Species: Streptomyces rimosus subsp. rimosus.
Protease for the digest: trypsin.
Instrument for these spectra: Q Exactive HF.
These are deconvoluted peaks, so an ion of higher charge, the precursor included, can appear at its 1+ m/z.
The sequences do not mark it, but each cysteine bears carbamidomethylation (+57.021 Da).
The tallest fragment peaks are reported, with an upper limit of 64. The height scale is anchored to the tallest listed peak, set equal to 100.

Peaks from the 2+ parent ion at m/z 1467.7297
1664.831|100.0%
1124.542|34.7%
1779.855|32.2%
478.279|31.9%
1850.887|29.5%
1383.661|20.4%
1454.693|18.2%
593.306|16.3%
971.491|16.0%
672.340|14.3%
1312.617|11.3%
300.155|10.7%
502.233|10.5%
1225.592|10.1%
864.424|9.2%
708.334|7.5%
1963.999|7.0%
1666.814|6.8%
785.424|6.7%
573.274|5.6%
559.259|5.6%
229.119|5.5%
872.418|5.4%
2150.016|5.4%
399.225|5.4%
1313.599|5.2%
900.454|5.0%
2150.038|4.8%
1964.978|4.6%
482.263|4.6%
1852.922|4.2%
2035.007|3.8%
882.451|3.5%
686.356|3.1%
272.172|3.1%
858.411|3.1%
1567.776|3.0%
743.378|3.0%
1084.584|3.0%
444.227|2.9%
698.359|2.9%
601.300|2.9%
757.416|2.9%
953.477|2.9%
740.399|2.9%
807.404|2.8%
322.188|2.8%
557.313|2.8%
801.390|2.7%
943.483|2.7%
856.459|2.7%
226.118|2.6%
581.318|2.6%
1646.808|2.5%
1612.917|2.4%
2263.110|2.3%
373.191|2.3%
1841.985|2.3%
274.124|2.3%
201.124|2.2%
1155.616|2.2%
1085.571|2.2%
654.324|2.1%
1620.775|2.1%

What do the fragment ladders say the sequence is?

Precursor m/z = 1467.7297, charge = 2+, neutral mass = 2933.445 Da.

For the y series, read from the C-terminus and start from water plus a proton (19.018):
y2 322.188: +303.170 = a gap (could be F + R, in either order)
y? 478.279: +156.091 = a gap (could be R, or G + V, in either order)
y? 593.306: +115.027 = D
y? 708.334: +115.028 = D
y? 807.404: +99.070 = V
y? 864.424: +57.020 = G
y? 1124.542: +260.118 = a gap (could be L/I + M(+15.99), or P + Y, in either order)
y? 1225.592: +101.050 = T
y? 1312.617: +87.025 = S
y? 1383.661: +71.044 = A
y? 1454.693: +71.032 = A
y? 1567.776: +113.083 = L/I
y? 1664.831: +97.055 = P
y? 1779.855: +115.024 = D
y? 1850.887: +71.032 = A
y? 2035.007: +184.120 = a gap (could be A + L/I, in either order)
y? 2150.038: +115.031 = D
y? 2263.110: +113.072 = L/I
From the final y ion to the whole peptide (MH+): 671.34 = a gap (residues unknown)

The b series goes from the N-terminus, and its starting value is a proton (1.007):
b2 229.119: +228.112 = a gap (could be D + L/I, or E + V, or M + P, in either order)
b3 300.155: +71.036 = A
b4 399.225: +99.070 = V
b5 559.259: +160.034 = C(+57.02)
b6 672.340: +113.081 = L/I
b7 785.424: +113.084 = L/I
b8 900.454: +115.030 = D
b9 971.491: +71.037 = A
b10 1084.584: +113.093 = L/I
b11 1155.616: +71.032 = A

The steps fix {228.112}AVCLLDALADPLAAST{260.118}GVDD{156.091}{303.170}, where a mass stands for residues that they leave open. Mass does not tell L from I, so L stands for either.

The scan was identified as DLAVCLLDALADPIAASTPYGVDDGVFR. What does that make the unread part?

228.112 Da is DL, whose residues add up to 228.111.
260.118 Da is PY, whose residues add up to 260.116.
156.091 Da is GV, whose residues add up to 156.090.
303.170 Da is FR, whose residues add up to 303.170.
Calculated mass 2933.448 Da; observed 2933.445 Da.

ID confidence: almost certain, 99%
Matched peaks:
| m/z | ion |
|---|---|
| 322.188 | y2 |
| 478.279 | y4 |
| 593.306 | y5 |
| 708.334 | y6 |
| 807.404 | y7 |
| 864.424 | y8 |
| 1124.542 | y10 |
| 1225.592 | y11 |
| 1312.617 | y12 |
| 1383.661 | y13 |
| 1454.693 | y14 |
| 1567.776 | y15 |
| 1664.831 | y16 |
| 1779.855 | y17 |
| 1850.887 | y18 |
| 1963.999 | y19 |
| 2035.007 | y20 |
| 2150.038 | y21 |
| 2263.110 | y22 |
| 229.119 | b2 |
| 300.155 | b3 |
| 399.225 | b4 |
| 559.259 | b5 |
| 672.340 | b6 |
| 785.424 | b7 |
| 900.454 | b8 |
| 971.491 | b9 |
| 1084.584 | b10 |
| 1155.616 | b11 |
| 1646.808 | y16-H2O |
| 654.324 | b6-H2O |
| 882.451 | b8-H2O |
| 953.477 | b9-H2O |
| 201.124 | a2 |
| 274.124 | int CL |
| 373.191 | int VCL |
| 444.227 | int LAVC |
| 502.233 | int CLLD |